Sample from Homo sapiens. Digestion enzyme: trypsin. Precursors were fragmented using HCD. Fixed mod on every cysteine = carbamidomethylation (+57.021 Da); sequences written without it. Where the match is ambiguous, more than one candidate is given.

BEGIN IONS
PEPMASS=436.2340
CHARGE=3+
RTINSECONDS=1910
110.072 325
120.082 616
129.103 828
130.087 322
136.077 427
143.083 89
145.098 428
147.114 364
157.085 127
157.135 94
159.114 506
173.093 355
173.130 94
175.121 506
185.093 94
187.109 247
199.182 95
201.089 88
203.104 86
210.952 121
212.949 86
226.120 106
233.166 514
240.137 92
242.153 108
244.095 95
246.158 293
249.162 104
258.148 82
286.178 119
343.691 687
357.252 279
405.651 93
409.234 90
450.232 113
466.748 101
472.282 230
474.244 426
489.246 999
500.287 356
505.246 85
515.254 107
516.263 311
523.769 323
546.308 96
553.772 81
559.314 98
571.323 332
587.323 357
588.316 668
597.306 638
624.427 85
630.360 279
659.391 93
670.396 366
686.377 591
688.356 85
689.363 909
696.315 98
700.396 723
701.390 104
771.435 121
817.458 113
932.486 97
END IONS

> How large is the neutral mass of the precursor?
1305.680 Da, calculated as (m/z − 1.00728) × 3.

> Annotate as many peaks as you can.
175.121 (y1+), 246.158 (y2+), 489.246 (y5+), 588.316 (y6+), 689.363 (y7+), 817.458 (y8+), 409.234 (y8++), 523.769 (y10++), 597.306 (y11++), 932.486 (b9+), 466.748 (b9++), 515.254 (y10-NH3++), 233.166 (a2+), 240.137 (internal TVG-H2O), 244.095 (internal GGE), 258.148 (internal TVG), 505.246 (internal FNDK), 120.082 (immonium F)

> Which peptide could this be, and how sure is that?
IFNDKTVGGEAR - 0.99

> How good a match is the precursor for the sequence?
Theoretical m/z 436.2298; mass error +9.5 ppm.

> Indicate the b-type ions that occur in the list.
b9.

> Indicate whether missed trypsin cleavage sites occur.
Uncut after K5; total 1.